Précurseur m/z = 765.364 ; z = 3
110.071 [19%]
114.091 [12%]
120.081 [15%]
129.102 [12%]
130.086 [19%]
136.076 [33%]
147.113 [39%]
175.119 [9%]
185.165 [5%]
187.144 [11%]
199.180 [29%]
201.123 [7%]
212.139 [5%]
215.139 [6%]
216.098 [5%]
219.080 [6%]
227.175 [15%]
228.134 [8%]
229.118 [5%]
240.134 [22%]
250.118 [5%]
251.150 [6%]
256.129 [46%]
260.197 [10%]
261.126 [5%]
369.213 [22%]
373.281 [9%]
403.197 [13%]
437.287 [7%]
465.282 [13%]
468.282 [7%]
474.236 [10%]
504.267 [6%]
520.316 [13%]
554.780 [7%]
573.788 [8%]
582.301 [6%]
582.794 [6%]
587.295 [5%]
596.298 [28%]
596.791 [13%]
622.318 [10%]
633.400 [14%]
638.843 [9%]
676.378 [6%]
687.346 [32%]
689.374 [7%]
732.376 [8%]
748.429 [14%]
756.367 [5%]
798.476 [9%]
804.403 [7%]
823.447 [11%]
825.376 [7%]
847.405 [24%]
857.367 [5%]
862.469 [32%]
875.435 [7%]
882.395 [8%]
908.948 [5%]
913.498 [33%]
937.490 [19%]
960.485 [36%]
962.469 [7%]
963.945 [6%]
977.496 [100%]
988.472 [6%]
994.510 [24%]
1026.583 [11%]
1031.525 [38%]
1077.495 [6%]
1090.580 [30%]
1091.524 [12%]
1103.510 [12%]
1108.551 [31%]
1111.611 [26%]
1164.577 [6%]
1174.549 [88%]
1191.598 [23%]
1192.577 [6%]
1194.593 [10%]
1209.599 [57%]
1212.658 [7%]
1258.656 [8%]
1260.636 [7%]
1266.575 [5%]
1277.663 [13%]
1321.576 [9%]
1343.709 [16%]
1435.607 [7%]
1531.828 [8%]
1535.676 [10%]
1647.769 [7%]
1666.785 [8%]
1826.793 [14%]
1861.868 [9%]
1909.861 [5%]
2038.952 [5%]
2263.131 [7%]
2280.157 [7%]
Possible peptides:
1. [Acetyl]-VNIVINYDM[Oxidation]PDSADTYLHR (0.80)
2. something else (0.20)
Neutral mass: 2293.070 Da
Fragment ions:
1174.549,y_10
256.129,b_2
136.076,imm Y
369.213,b_3
110.071,imm H
1826.793,y_15
1103.510,b_9-NH3
114.091,a_1
1535.676,y_13-CH4SO
1861.868,y_16-CH4SO
175.119,y_1
1321.576,y_11
228.134,a_2
689.374,y_5
875.435,y_7
962.469,y_8
468.282,b_4
804.403,y_6
1077.495,y_9
2038.952,y_17
857.367,y_14^2+

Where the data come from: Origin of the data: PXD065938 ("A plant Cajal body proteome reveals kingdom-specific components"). Source species: Nicotiana benthamiana. Sample details: material: leaf nuclear fractions and isolated Cajal bodies; extract: fluorescence-activated sorted nuclei and particles, crosslink reversed; method: label-free, Orbitrap Exploris 480, top20 HCD; pooled peak list. Peptides were produced with trypsin as the protease. Processing: isotope clusters collapsed and converted to charge 1; other peaks left as measured.